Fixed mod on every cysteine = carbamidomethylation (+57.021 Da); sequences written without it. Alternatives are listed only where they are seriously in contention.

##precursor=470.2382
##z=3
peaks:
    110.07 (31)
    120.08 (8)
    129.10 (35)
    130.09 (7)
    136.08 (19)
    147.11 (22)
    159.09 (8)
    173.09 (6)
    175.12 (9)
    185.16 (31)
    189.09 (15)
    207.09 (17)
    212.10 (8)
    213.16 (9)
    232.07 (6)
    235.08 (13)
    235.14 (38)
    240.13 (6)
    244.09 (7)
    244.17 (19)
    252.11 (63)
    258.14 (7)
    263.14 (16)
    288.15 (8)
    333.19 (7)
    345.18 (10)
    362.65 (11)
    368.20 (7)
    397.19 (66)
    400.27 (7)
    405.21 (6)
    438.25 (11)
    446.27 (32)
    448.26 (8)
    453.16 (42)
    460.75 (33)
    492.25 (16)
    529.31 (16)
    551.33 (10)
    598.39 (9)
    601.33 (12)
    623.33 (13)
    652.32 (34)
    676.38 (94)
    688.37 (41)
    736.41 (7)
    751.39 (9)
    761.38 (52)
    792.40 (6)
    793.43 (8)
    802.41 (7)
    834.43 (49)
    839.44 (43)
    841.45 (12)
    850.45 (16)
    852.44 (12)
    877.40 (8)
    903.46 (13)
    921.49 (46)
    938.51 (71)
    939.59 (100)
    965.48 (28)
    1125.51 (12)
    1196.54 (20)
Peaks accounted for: y1 147.11, y2 244.17, y4 438.25, y5 551.33, y8 736.41, y9 793.43, y10 850.45, y11 965.48, y12 1125.51, y13 1196.54, b2 213.16, y1-18 129.10, y1-17 130.09, a2 185.16, H immonium 110.07
Proposed sequence: VIACDGGGGALGHPK
Estimated probability: 0.99
PTMs: only the fixed ones
Theoretical neutral mass: 1407.6929 Da
Precursor error: -0.1 ppm
Cleavages seen: 10 of 14
Order taken from the database: V1-I2, G8-A10, G12-H13

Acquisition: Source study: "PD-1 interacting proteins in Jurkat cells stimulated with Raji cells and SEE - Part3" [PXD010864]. The sample derives from Homo sapiens. Affinity purification-mass spectrometry of Twin-Strep-tagged PD-1 expressed in Jurkat T cells to define the PD-1 interactome after contact with Raji B cells, with or without PD-L1 and the superantigen SEE. Cells were lysed before or 2 and 5 min after contact, with untagged PD-1 Jurkat cells as specificity controls, in three biological replicates. The runs here are peak lists from data-dependent runs used for spectral library building. Conditions of this sample: strain: Jurkat T cells with Raji B cells; material: cell lysate; extract: Strep-Tactin affinity purification of PD-1 complexes. The protease here was trypsin. Run on Orbitrap Fusion Lumos. Processing: isotope clusters collapsed and converted to charge 1; other peaks left as measured.